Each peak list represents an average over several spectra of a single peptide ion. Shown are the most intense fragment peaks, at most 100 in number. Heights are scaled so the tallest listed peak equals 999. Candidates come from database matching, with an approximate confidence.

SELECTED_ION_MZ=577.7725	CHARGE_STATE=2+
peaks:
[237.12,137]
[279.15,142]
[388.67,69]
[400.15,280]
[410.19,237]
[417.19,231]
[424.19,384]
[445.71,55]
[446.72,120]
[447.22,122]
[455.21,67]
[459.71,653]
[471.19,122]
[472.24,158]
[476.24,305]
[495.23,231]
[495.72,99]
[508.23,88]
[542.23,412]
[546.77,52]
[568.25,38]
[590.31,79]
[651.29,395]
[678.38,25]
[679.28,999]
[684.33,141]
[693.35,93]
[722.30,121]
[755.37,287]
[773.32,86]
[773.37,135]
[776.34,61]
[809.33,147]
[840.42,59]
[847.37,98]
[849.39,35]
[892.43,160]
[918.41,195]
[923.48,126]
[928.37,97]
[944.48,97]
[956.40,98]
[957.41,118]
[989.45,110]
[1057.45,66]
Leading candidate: DFHAAHPAAAF, probability 99%
Formula: C54H71N15O14
Cleavages seen: 9 of 10
Order taken from the database: D1-F2
Fragment ions:
m/z 237.12: y2
m/z 476.24: y5
m/z 684.33: y7
m/z 755.37: y8
m/z 892.43: y9
m/z 446.72: y9^2
m/z 400.15: b3
m/z 471.19: b4
m/z 542.23: b5
m/z 679.28: b6
m/z 776.34: b7
m/z 388.67: b7^2
m/z 847.37: b8
m/z 424.19: b8^2
m/z 918.41: b9
m/z 459.71: b9^2
m/z 989.45: b10
m/z 495.23: b10^2
m/z 651.29: a6
m/z 417.19: int. HAAH
m/z 447.22: y9^2 iso1
m/z 495.72: b10^2 iso1

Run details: Species: Zea mays. Fragmentation used: CID.